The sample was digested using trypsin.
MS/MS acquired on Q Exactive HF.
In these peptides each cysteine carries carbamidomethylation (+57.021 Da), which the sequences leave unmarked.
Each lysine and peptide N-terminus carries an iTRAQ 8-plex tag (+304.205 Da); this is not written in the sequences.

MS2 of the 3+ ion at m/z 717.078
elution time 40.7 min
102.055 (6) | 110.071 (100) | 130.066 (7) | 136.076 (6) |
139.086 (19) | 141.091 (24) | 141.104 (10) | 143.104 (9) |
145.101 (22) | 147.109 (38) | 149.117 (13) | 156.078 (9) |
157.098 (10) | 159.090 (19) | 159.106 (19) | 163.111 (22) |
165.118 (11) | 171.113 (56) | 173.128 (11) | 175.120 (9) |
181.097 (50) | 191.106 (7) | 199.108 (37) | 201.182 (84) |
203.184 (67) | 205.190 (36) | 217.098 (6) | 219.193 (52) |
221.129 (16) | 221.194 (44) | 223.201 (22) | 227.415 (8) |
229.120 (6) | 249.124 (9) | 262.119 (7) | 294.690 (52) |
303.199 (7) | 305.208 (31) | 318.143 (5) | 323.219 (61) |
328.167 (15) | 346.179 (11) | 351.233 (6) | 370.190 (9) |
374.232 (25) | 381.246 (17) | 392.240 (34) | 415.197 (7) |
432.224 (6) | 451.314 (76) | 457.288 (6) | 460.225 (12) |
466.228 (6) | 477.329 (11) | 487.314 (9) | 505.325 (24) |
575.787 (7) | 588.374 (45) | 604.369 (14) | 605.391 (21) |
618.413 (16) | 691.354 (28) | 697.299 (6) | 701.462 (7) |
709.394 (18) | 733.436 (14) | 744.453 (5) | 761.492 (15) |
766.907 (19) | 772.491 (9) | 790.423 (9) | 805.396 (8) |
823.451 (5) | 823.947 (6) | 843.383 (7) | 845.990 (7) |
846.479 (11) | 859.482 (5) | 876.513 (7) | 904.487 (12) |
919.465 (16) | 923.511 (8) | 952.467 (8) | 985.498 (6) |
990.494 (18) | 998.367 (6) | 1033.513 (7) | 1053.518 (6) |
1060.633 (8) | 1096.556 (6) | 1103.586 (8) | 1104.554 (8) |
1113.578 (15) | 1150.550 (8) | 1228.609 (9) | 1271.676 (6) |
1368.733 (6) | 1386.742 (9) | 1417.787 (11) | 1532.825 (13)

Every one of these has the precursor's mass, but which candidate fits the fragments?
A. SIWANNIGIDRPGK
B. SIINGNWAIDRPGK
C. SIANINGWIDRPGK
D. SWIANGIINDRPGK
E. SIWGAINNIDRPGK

B: SIINGNWAIDRPGK. Matching b and y ions: 8 for A, 12 for B, 8 for C, 7 for D and 8 for E.

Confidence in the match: 0.99
Matched peaks:
* 451.314 = y1
* 294.690 = y3-NH3²⁺
* 588.374 = y3-NH3
* 392.240 = b1
* 305.208 = intact tag
* 505.325 = b2
* 605.391 = y3
* 159.090 = W immonium
* 709.394 = y10²⁺
* 381.246 = y4²⁺
* 618.413 = b3
* 761.492 = y4
* 477.329 = a2
* 1417.787 = y10
* 487.314 = b2-H2O
* 1060.633 = y7
* 876.513 = y5
* 303.199 = y3²⁺
* 859.482 = y5-NH3
* 744.453 = y4-NH3